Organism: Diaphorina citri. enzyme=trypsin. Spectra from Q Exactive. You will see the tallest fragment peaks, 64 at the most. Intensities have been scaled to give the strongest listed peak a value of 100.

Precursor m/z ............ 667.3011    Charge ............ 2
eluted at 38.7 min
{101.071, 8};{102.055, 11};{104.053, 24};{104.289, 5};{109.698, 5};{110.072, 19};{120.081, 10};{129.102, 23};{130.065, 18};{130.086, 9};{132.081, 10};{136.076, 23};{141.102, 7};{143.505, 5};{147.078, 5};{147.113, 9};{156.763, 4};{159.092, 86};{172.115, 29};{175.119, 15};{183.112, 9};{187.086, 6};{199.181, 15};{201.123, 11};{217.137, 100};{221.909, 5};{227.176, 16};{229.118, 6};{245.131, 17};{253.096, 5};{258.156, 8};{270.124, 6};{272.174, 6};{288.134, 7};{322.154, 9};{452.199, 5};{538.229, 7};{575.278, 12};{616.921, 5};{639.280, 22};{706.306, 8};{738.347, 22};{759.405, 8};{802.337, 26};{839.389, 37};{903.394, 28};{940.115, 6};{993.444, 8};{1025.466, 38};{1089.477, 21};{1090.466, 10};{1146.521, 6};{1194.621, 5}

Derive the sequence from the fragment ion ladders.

In neutral form, the 2+ precursor at m/z 667.3011 has a mass of 1332.588 Da.

y ions: C-terminus first, starting mass water plus a proton (19.018):
y1 175.119: +156.101 = R
y2 322.154: +147.035 = M(+15.99)
y4 538.229: +216.075 = perhaps D + T, or E + S (order unknown)
y5 639.280: +101.051 = T
y6 802.337: +163.057 = Y
y7 903.394: +101.057 = T
y8 1089.477: +186.083 = W
Difference between MH+ and the last y ion: 244.12 = perhaps F + P, or L/I + M (order unknown)

Combined: [244.12 Da]WTYT[216.075 Da]M(ox)R. These steps give only the mass of each gap.

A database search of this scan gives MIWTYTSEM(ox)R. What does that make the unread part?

Gap 244.12 -> MI (244.125)
Gap 216.075 -> SE (216.075)
Peptide mass: 1332.584 Da (calculated).

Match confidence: 99%
Peak labels: 102.055 [immonium E]; 104.053 [immonium M]; 136.076 [immonium Y]; 159.092 [immonium W]; 175.119 [y1+]; 217.137 [a2+]; 245.131 [b2+]; 258.156 [y2-CH4SO+]; 270.124 [WT-H2O internal]; 288.134 [WT internal]; 322.154 [y2+]; 452.199 [y7++]; 538.229 [y4+]; 575.278 [y5-CH4SO+]; 639.280 [y5+]; 738.347 [y6-CH4SO+]; 802.337 [y6+]; 839.389 [y7-CH4SO+]; 903.394 [y7+]; 1025.466 [y8-CH4SO+]; 1089.477 [y8+]